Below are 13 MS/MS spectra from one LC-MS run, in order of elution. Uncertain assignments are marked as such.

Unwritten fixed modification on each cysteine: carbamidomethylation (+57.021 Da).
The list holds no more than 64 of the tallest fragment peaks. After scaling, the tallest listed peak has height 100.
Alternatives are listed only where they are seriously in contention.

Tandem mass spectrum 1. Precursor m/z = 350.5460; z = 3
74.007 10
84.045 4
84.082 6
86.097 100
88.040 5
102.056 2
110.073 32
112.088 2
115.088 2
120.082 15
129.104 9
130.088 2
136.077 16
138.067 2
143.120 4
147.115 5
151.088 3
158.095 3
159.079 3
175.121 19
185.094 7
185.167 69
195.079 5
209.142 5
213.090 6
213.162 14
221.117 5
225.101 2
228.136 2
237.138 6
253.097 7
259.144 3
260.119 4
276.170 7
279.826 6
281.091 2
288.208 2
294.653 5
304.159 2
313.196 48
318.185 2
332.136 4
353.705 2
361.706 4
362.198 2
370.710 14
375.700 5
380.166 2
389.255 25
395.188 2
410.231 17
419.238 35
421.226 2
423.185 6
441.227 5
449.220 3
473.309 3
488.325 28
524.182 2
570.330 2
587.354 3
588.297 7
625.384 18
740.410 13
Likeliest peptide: LVPDHVITR (prob. 0.99)
Calculated mass: 1048.6029 Da
Matched intensity: 76%
Protein match: Adenylate kinase 4, mitochondrial (AK4, P27144)
Measured neutral mass: 1048.616 Da
Assignments: 86.10 (imm(L/I)) | 88.04 (imm(D)) | 110.07 (imm(H)) | 112.09 (imm(R-NH3)) | 158.10 (y1-NH3+) | 175.12 (y1+) | 185.09 (int. PD-CO) | 185.17 (a2+) | 209.14 (int. HV-CO) | 213.09 (int. PD) | 213.16 (b2+) | 225.10 (int. DH-CO) | 237.14 (int. HV) | 253.10 (int. DH) | 259.14 (y2-NH3+) | 276.17 (y2+) | 279.83 (y7+++) | 313.20 (y5++) | 361.71 (y6-H2O++) | 362.20 (y6-NH3++) | 370.71 (y6++) | 389.26 (y3+) | 410.23 (y7-H2O++) | 419.24 (y7++) | 449.22 (int. VPDH) | 488.33 (y4+) | 625.38 (y5+) | 740.41 (y6+)

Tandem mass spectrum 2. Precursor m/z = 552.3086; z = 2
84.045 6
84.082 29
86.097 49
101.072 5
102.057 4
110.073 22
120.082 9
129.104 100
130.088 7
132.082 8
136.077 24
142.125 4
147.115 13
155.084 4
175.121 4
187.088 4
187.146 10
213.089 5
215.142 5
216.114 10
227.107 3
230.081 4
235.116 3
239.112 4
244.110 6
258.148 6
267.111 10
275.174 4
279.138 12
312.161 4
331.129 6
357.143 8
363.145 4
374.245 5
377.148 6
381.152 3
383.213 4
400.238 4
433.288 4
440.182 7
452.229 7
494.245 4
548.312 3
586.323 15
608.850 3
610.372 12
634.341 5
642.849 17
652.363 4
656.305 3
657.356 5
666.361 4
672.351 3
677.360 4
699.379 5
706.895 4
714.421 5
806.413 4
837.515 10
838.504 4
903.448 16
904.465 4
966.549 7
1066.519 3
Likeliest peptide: HENLPIPQR (prob. 0.80) / anything else (prob. 0.20)
Measured neutral mass: 1102.603 Da
Assignments: 84.05 (imm(E-H2O)) | 86.10 (imm(L/I)) | 101.07 (imm(Q)) | 102.06 (imm(E)) | 110.07 (imm(H)) | 175.12 (y1+) | 239.11 (a2+) | 267.11 (b2+) | 363.15 (b3-H2O+) | 381.15 (b3+) | 383.21 (y3-NH3+) | 400.24 (y3+) | 494.25 (b4+) | 610.37 (y5+) | 837.52 (y7+) | 966.55 (y8+)

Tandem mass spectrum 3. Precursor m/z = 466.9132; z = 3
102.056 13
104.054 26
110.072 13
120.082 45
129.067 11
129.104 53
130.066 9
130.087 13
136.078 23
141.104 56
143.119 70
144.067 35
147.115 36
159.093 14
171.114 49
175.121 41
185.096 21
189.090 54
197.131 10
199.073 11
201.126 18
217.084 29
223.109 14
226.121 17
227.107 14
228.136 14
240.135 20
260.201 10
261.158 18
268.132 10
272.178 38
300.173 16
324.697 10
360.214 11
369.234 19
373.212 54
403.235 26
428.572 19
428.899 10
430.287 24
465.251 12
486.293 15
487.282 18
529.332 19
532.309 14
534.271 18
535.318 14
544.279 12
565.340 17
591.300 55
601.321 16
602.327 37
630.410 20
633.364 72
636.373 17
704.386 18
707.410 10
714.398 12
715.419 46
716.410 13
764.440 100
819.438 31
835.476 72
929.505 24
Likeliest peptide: DPEKPQLGMIDR (prob. 0.90)
Calculated mass: 1397.6973 Da
Matched intensity: 17%
Protein match: Poly [ADP-ribose] polymerase 1 (PARP1, P09874)
Measured neutral mass: 1397.718 Da
Assignments: 102.06 (imm(E)) | 104.05 (imm(M)) | 175.12 (y1+) | 185.10 (a2+) | 227.11 (b4-NH3++) | 403.24 (y3+) | 428.57 (y11+++) | 465.25 (y8++) | 534.27 (y4+) | 591.30 (y5+) | 704.39 (y6+) | 929.51 (y8+)

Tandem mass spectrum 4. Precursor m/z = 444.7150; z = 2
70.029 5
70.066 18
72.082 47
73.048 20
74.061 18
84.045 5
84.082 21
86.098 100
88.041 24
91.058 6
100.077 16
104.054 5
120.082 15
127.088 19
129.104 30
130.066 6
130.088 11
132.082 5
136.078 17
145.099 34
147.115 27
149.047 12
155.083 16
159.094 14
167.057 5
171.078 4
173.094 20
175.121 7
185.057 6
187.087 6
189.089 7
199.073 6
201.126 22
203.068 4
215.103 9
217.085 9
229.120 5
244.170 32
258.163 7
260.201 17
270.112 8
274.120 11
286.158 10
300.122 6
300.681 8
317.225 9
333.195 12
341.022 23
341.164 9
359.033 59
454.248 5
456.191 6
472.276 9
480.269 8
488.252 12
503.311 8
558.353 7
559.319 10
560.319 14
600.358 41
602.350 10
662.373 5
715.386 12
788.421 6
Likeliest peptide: DWDPDLK (prob. 0.25) / anything else (prob. 0.75)
Measured neutral mass: 887.415 Da
Assignments: 70.07 (imm(P)) | 84.08 (imm(K-NH3)) | 86.10 (imm(L/I)) | 88.04 (a1+) | 129.10 (y1-H2O+) | 130.09 (y1-NH3+) | 147.12 (y1+) | 159.09 (imm(W)) | 260.20 (y2+) | 274.12 (a2+) | 472.28 (y4+)

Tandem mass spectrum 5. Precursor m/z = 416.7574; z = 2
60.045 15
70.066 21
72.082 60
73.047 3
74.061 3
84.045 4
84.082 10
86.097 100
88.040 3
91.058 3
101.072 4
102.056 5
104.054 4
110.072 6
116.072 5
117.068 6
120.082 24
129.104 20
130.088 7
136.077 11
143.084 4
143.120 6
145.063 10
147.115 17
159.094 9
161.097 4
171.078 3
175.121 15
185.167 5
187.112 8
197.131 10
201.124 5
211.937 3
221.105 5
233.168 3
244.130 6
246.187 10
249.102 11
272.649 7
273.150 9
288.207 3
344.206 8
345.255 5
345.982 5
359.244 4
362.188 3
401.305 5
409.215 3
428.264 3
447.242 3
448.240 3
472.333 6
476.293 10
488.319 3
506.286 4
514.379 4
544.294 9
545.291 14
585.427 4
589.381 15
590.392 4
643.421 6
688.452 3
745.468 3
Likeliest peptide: SGVLMVVK (prob. 0.99)
Calculated mass: 831.4888 Da
Matched intensity: 52%
Protein match: COX assembly mitochondrial protein homolog (CMC1, Q7Z7K0)
Measured neutral mass: 831.500 Da
Assignments: 60.05 (a1+) | 72.08 (imm(V)) | 84.08 (imm(K-NH3)) | 86.10 (imm(L/I)) | 104.05 (imm(M)) | 117.07 (a2+) | 129.10 (y1-H2O+) | 130.09 (y1-NH3+) | 145.06 (b2+) | 147.12 (y1+) | 244.13 (b3+) | 246.19 (y2+) | 344.21 (int. VLM) | 345.26 (y3+) | 476.29 (y4+) | 589.38 (y5+) | 688.45 (y6+) | 745.47 (y7+)

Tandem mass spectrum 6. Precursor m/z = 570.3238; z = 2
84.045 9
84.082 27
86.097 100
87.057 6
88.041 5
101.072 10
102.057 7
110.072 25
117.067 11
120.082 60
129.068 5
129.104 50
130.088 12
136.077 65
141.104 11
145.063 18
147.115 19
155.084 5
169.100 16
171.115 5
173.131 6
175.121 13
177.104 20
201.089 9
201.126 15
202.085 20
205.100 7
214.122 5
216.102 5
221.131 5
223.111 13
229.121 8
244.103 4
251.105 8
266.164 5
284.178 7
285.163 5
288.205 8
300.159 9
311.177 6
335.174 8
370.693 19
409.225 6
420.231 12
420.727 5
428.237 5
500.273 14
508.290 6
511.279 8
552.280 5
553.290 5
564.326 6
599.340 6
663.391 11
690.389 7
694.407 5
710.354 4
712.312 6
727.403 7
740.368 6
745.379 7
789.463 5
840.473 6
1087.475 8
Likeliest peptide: AEVLQVPPMR (prob. 0.85) / anything else (prob. 0.15)
Calculated mass: 1138.6169 Da
Matched intensity: 23%
Protein match: NADH dehydrogenase [ubiquinone] flavoprotein 2, mitochondrial (NDUFV2, P19404)
Measured neutral mass: 1138.633 Da
Assignments: 84.05 (imm(E-H2O)) | 86.10 (imm(L/I)) | 101.07 (imm(Q)) | 102.06 (imm(E)) | 175.12 (y1+) | 201.09 (b2+) | 300.16 (b3+) | 500.27 (y4+) | 599.34 (y5+) | 727.40 (y6+) | 840.47 (y7+)

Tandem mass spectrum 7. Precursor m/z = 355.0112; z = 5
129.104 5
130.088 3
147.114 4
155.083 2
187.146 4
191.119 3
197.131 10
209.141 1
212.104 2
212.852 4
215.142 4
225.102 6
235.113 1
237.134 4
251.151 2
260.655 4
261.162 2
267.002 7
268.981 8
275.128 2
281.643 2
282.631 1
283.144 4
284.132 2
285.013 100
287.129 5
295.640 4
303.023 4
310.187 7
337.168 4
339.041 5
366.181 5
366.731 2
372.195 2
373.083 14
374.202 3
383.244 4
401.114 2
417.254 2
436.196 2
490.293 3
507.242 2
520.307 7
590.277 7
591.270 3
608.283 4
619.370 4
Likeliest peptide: ELFAQHIVTIVHHVK (prob. 0.90)
Calculated mass: 1769.9941 Da
Matched intensity: 17%
Protein match: Thyroid hormone receptor-associated protein 3 (THRAP3, Q9Y2W1)
Measured neutral mass: 1770.020 Da
Assignments: 129.10 (y1-H2O+) | 130.09 (y1-NH3+) | 147.11 (y1+) | 215.14 (a2+) | 260.66 (y4++) | 310.19 (y5++) | 366.73 (y6++) | 372.20 (b3-H2O+) | 383.24 (y3+) | 417.25 (y7++) | 520.31 (y4+) | 619.37 (y5+)

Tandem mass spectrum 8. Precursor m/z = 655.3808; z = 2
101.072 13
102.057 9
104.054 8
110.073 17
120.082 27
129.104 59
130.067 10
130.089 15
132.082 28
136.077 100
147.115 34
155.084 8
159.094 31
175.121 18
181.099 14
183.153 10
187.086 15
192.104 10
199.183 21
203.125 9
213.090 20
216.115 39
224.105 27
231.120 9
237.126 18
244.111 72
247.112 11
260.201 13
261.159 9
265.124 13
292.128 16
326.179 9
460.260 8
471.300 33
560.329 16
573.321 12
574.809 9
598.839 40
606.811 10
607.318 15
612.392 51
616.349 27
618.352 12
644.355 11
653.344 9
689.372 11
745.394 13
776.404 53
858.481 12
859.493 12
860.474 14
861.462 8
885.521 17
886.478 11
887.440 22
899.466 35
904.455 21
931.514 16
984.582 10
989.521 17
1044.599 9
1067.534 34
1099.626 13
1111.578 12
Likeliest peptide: IPDVDLDLKGPK (prob. 0.35) / LPDVDLDLKGPK (prob. 0.35) / anything else (prob. 0.30)
Measured neutral mass: 1308.747 Da
Assignments (first sequence): 129.10 (y1-H2O+) | 130.09 (y1-NH3+) | 147.12 (y1+) | 183.15 (a2+) | 326.18 (b3+) | 573.32 (b11-H2O++) | 598.84 (y11++) | 653.34 (b6+) | 885.52 (y8+) | 984.58 (y9+) | 1099.63 (y10+)

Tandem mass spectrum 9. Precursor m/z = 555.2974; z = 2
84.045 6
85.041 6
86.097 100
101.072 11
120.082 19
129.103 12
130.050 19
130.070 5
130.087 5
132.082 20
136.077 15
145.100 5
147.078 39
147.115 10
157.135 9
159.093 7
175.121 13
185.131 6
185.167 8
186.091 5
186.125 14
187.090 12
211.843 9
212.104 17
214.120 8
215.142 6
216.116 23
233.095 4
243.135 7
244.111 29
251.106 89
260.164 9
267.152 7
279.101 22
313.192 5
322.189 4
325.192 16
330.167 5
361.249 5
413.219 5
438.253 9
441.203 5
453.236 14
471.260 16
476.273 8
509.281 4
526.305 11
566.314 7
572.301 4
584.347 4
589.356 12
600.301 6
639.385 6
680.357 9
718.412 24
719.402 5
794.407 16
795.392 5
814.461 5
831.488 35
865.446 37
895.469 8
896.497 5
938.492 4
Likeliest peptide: DYLELDTIK (prob. 0.99)
Calculated mass: 1108.5652 Da
Matched intensity: 40%
Protein match: Endoplasmin (HSP90B1, P14625)
Measured neutral mass: 1108.580 Da
Assignments: 84.05 (imm(E-H2O)) | 86.10 (imm(L/I)) | 129.10 (y1-H2O+) | 130.09 (y1-NH3+) | 136.08 (imm(Y)) | 147.12 (y1+) | 251.11 (a2+) | 279.10 (b2+) | 361.25 (y3+) | 476.27 (y4+) | 589.36 (y5+) | 718.41 (y6+) | 814.46 (y7-NH3+) | 831.49 (y7+)

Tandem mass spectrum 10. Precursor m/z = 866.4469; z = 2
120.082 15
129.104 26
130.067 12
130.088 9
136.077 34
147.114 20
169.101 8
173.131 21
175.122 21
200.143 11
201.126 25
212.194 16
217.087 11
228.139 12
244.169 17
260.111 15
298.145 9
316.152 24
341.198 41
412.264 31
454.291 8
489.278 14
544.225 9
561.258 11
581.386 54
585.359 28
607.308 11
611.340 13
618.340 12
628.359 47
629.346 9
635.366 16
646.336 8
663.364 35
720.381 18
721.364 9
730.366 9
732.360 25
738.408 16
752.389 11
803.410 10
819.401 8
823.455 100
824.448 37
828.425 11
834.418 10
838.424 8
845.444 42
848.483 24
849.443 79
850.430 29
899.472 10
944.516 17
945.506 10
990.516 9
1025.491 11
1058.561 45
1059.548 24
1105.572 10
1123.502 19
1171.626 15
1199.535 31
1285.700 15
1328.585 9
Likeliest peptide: VTDMNLNVINEGGIDK (prob. 0.99)
Calculated mass: 1730.8509 Da
Matched intensity: 25%
Protein match: Protein Niban 2 (NIBAN2, Q96TA1)
Measured neutral mass: 1730.879 Da
Assignments: 129.10 (y1-H2O+) | 130.09 (y1-NH3+) | 147.11 (y1+) | 173.13 (a2+) | 201.13 (b2+) | 228.14 (int. GGI) | 298.15 (b3-H2O+) | 316.15 (b3+) | 489.28 (y5+) | 732.36 (y7+) | 828.43 (y8-NH3+) | 845.44 (y8+) | 944.52 (y9+) | 1058.56 (y10+) | 1171.63 (y11+) | 1285.70 (y12+)

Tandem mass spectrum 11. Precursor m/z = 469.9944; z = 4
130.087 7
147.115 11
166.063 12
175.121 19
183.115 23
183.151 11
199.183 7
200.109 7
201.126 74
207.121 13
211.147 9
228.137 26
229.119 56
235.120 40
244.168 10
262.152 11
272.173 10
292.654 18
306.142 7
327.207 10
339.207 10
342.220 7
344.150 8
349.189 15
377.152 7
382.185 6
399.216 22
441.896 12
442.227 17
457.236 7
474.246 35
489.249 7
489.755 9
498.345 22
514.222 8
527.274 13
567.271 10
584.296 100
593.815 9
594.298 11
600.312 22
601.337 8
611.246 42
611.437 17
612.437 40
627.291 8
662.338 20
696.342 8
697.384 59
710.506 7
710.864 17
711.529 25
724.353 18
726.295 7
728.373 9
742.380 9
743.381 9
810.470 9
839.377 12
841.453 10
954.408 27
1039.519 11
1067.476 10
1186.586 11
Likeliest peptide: IDLDPHFNDILGQHSR (prob. 0.99)
Calculated mass: 1875.9228 Da
Matched intensity: 57%
Protein match: Casein kinase II subunit alpha' (CSNK2A2, P19784)
Measured neutral mass: 1875.948 Da
Assignments: 175.12 (y1+) | 200.11 (y3++) | 201.13 (a2+) | 229.12 (b2+) | 235.12 (int. PH) | 262.15 (y2+) | 292.65 (y5++) | 344.15 (int. DLD) | 349.19 (y6++) | 377.15 (int. FND) | 382.19 (y3-NH3+) | 399.22 (y3+) | 441.90 (y11+++) | 442.23 (y11+++ isotope) | 457.24 (b4+) | 474.25 (y12+++) | 527.27 (y4+) | 567.27 (y5-NH3+) | 584.30 (y5+) | 593.82 (y10++) | 662.34 (y11++) | 697.38 (y6+) | 710.86 (y12++) | 724.35 (int. PHFNDI) | 810.47 (y7+) | 1039.52 (y9+) | 1067.48 (b9+) | 1186.59 (y10+)

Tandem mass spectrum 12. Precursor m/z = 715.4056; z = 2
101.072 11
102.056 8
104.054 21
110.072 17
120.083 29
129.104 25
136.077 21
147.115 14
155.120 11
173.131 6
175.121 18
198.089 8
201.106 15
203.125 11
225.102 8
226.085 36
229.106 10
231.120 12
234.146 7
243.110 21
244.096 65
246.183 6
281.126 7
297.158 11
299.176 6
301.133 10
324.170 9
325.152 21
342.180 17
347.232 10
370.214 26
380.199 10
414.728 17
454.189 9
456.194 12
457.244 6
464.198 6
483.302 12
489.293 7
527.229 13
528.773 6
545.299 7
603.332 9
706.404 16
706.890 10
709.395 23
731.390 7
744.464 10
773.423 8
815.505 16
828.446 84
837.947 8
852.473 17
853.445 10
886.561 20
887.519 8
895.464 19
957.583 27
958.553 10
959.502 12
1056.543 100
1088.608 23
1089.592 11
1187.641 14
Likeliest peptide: QNVMAAASIANIVK (prob. 0.99)
Calculated mass: 1428.7759 Da
Matched intensity: 30%
Protein match: T-complex protein 1 subunit alpha (TCP1, P17987)
Measured neutral mass: 1428.797 Da
Assignments: 101.07 (a1+) | 104.05 (imm(M)) | 129.10 (y1-H2O+) | 147.12 (y1+) | 225.10 (b2-H2O+) | 226.09 (b2-NH3+) | 243.11 (b2+) | 246.18 (y2+) | 299.18 (int. IAN) | 324.17 (b3-H2O+) | 325.15 (b3-NH3+) | 342.18 (b3+) | 456.19 (b4-NH3+) | 527.23 (b5-NH3+) | 706.40 (prec-H2O++) | 706.89 (prec-NH3++) | 744.46 (y7+) | 815.51 (y8+) | 957.58 (y10+) | 1088.61 (y11+)

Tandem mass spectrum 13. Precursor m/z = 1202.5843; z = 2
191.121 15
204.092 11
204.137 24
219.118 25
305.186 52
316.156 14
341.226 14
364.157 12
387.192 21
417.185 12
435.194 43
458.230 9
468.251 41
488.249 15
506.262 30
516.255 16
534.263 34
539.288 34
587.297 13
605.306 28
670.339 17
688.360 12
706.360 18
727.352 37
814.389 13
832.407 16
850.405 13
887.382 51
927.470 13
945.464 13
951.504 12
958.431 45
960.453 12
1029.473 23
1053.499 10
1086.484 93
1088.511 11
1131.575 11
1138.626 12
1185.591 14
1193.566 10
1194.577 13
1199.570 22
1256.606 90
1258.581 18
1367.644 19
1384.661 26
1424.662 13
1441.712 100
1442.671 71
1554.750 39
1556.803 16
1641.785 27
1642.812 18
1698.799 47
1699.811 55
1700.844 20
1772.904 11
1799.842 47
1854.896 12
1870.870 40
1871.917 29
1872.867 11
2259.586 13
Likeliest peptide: AFTDVATGSLGQGLGAACGMAYTGK (prob. 0.99)
Calculated mass: 2403.1199 Da
Matched intensity: 66%
Protein match: Transketolase (TKT, P29401)
Measured neutral mass: 2403.154 Da
Assignments: 191.12 (a2+) | 204.14 (y2+) | 219.12 (b2+) | 305.19 (y3+) | 316.16 (int. TDV) | 364.16 (int. FTD) | 387.19 (int. TDVA) | 417.19 (b4-H2O+) | 435.19 (b4+) | 468.25 (y4+) | 516.26 (b5-H2O+) | 534.26 (b5+) | 539.29 (y5+) | 587.30 (b6-H2O+) | 605.31 (b6+) | 670.34 (y6+) | 706.36 (b7+) | 727.35 (y7+) | 832.41 (b9-H2O+) | 850.41 (b9+) | 887.38 (y8+) | 945.46 (b10-H2O+) | 958.43 (y9+) | 1029.47 (y10+) | 1086.48 (y11+) | 1193.57 (prec-H2O++) | 1199.57 (y12+) | 1256.61 (y13+) | 1367.64 (y14-NH3+) | 1384.66 (y14+) | 1424.66 (y15-NH3+) | 1554.75 (y16+) | 1641.79 (y17+) | 1698.80 (y18+) | 1699.81 (y18+ isotope) | 1799.84 (y19+)

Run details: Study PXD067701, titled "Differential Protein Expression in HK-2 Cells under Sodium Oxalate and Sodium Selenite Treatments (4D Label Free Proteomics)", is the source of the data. Sample source (organism): Homo sapiens. The sample: strain: HK-2; material: cells. Proteins were digested with trypsin. Tandem mass spectra were obtained on Q Exactive by means of HCD fragmentation.